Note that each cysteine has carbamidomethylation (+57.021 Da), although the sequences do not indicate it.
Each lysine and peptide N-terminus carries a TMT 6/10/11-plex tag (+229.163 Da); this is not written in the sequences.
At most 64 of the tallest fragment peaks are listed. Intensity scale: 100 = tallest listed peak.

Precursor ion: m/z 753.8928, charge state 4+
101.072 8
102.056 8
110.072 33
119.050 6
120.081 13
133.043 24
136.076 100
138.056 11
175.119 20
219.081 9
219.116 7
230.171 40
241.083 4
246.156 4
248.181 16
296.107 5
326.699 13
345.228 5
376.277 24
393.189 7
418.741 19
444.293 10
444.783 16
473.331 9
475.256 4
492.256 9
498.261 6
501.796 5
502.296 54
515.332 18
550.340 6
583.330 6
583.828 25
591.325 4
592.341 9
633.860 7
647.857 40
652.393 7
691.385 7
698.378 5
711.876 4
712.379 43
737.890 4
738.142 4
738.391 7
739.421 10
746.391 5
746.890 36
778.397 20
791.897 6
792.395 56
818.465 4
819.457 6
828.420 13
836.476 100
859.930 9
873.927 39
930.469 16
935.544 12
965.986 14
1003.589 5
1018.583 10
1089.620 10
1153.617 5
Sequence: KSVDDYQECYLAM[+15.9949]VPSHAVVAR, probability 99%
Modified residues: oxidation on M13
Theoretical neutral mass: 3011.5251 Da
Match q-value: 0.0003
Source protein: Serotransferrin (TF, Q29443)
Position in protein: 256-277
Organism: Bos taurus
Precursor neutral mass: 3011.542 Da
Ions assigned: {"175.119": "y1+", "246.156": "y2+", "345.228": "y3+", "444.293": "y4+", "515.332": "y5+", "652.393": "y6+", "326.699": "y6++", "739.421": "y7+", "836.476": "y8+", "418.741": "y8++", "935.544": "y9+", "1153.617": "y11+", "633.860": "y12++", "859.930": "y15++", "444.783": "b4++", "1003.589": "b5+", "502.296": "b5++", "583.828": "b6++", "647.857": "b7++", "712.379": "b8++", "792.395": "b9++", "873.927": "b10++", "930.469": "b11++", "965.986": "b12++", "818.465": "y8-H2O+", "819.457": "y8-NH3+", "1018.583": "y10-CH4SO+", "1089.620": "y11-CH4SO+", "737.890": "precursor-CH4SO++++", "219.081": "internal AM[+15.9949]", "393.189": "internal PSHA", "492.256": "internal PSHAV", "591.325": "internal PSHAVV", "101.072": "imm. Q", "102.056": "imm. E", "110.072": "imm. H", "133.043": "imm. C(cam)", "136.076": "imm. Y", "230.171": "intact tag", "738.142": "precursor-CH4SO++++ isotope", "738.391": "precursor-CH4SO++++ 2nd isotope"}

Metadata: Biological source: Bos taurus. Conditions of this sample: material: serum. The peptides come from proteins digested with trypsin. The instrument in this experiment was Q Exactive.